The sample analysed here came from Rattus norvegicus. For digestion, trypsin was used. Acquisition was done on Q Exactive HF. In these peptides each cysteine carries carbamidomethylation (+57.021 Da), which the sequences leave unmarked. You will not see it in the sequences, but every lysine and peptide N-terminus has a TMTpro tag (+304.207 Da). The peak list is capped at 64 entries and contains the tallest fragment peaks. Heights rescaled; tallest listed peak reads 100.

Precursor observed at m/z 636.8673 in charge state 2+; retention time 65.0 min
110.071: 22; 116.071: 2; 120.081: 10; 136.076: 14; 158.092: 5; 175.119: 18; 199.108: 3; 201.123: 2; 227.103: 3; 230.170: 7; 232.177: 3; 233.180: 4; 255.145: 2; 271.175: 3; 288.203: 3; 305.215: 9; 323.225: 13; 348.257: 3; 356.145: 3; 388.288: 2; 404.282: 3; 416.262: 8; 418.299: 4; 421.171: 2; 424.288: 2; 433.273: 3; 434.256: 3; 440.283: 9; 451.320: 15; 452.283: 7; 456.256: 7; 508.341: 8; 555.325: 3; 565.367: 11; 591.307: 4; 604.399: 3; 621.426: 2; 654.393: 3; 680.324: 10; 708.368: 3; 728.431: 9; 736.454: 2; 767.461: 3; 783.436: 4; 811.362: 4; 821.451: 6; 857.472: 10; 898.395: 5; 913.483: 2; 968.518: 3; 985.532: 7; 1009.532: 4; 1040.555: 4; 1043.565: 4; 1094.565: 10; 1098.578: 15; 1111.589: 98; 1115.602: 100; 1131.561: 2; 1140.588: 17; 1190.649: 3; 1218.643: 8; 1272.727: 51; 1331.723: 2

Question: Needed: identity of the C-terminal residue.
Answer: Arginine, written R.

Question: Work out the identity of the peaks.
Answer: 1272.727 = parent, 175.119 = y1, 136.076 = imm Y, 565.367 = b2, 857.472 = b4, 120.081 = imm F, 728.431 = b3, 305.215 = cleaved tag, 416.262 = y3, 452.283 = b1, 985.532 = b5, 821.451 = y6, 158.092 = y1-17, 271.175 = y2-17, 708.368 = y5, 288.203 = y2, 424.288 = a1

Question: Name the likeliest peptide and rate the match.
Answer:
  FLYEQIR	confident
Another precursor seems to contribute: EMDMSPEEVVPSPR, charge 3, m/z 636.31; its peaks: 456.256 = y4, 555.325 = y5, 654.393 = y6, 680.324 = b3, 783.436 = y7, 811.362 = b4, 898.395 = b5, 1009.532 = y9